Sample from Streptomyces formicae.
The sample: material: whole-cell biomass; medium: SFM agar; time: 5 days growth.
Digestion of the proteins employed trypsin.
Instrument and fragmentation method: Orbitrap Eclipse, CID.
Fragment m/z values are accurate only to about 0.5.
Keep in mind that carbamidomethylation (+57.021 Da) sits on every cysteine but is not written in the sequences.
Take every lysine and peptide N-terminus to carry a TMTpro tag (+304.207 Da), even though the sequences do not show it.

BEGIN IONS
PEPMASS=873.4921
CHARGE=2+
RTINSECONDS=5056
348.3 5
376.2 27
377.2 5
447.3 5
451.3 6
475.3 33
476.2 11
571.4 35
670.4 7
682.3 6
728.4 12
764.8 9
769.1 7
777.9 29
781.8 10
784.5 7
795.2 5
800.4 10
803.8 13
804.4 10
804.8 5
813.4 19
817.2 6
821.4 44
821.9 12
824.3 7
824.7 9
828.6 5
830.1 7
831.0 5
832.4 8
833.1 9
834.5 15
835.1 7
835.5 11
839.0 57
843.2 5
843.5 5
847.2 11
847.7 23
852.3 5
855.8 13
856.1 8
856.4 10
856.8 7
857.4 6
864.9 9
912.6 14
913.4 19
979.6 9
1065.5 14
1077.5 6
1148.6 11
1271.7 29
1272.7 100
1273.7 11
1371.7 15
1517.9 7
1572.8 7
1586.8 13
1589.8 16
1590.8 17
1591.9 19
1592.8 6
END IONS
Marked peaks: 348.3 a(1) | 376.2 b(1) | 377.2 b(1) 13C | 447.3 a(2) | 475.3 b(2) | 476.2 b(2) 13C | 670.4 y(6) | 834.5 b(5) | 912.6 y(8) | 1271.7 y(11)
Match: AVPFDEIAPVVER
Assignment confidence: very low
Runners-up: none